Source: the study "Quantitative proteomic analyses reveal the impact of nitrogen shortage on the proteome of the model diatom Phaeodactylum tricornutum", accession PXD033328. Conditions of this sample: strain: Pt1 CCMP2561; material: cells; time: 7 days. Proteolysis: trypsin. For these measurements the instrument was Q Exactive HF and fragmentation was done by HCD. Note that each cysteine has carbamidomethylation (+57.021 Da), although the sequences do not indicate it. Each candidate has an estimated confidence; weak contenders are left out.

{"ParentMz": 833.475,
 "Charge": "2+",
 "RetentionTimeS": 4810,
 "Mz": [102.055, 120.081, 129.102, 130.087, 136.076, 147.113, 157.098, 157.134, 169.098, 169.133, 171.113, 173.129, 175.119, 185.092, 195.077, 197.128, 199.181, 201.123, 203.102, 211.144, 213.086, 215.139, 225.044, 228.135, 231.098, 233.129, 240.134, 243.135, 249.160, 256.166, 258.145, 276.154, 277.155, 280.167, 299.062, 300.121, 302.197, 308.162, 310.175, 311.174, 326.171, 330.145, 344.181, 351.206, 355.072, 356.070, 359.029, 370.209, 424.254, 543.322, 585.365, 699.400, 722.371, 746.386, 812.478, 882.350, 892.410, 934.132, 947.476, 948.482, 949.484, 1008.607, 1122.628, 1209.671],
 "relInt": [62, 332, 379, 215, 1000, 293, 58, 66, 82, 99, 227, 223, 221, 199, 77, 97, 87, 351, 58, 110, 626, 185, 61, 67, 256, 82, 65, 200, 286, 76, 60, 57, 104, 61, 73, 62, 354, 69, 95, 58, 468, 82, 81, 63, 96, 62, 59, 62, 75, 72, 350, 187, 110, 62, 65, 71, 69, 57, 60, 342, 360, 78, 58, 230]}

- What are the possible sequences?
  ETLISGGPVINPLVEK
P(correct): 99%

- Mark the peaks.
  102.055 a1
129.102 y1-H2O
130.087 y1-NH3
147.113 y1
203.102 a2
213.086 b2-H2O
231.098 b2
258.145 y2-H2O
276.154 y2
326.171 b3-H2O
344.181 b3
424.254 internal-PVIN
585.365 y5
699.400 y6
812.478 y7
1008.607 y9
1209.671 y12